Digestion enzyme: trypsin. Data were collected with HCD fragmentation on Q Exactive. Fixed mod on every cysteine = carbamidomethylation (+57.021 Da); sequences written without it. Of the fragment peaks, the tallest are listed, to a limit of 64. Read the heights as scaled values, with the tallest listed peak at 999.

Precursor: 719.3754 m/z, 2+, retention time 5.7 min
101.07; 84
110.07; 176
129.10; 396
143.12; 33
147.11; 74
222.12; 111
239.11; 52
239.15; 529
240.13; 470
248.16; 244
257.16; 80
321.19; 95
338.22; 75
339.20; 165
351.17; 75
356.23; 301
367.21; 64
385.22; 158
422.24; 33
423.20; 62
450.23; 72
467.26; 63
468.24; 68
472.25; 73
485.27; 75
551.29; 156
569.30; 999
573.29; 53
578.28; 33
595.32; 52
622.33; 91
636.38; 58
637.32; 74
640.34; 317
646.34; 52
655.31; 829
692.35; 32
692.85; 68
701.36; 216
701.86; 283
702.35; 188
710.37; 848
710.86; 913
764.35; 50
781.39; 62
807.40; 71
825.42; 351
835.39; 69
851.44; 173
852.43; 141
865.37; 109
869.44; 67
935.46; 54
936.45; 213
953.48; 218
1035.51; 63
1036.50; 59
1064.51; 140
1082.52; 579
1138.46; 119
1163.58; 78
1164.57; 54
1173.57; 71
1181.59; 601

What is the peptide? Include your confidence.
QKVEQNAAPSHTK, confident, 99%

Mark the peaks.
101.07: a1
110.07: immonium H
129.10: y1-H2O
147.11: y1
239.11: int(HT)
239.15: b2-H2O
240.13: b2-NH3
248.16: y2
257.16: b2
338.22: b3-H2O
339.20: b3-NH3
356.23: b3
367.21: y3-H2O
385.22: y3
423.20: int(PSHT)
467.26: b4-H2O
468.24: b4-NH3
472.25: y4
485.27: b4
551.29: y5-H2O
569.30: y5
595.32: b5-H2O
622.33: y6-H2O
637.32: b12-H2O++
640.34: y6
646.34: y12-H2O++
710.37: precursor-H2O++
710.86: precursor-NH3++
781.39: b7-NH3
807.40: y8-H2O
825.42: y8
851.44: b8-H2O
852.43: b8-NH3
869.44: b8
935.46: y9-H2O
936.45: y9-NH3
953.48: y9
1036.50: b10-NH3
1064.51: y10-H2O
1082.52: y10
1163.58: y11-H2O
1164.57: y11-NH3
1173.57: b11-NH3
1181.59: y11

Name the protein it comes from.
Small ribosomal subunit protein uS11m (MRPS11, P82912), residues 47 to 59.

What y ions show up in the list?
y1, y2, y3, y4, y5, y6, y8, y9, y10 and y11.

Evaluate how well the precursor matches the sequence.
The mass error is -0.7 ppm, as the calculated m/z is 719.3759.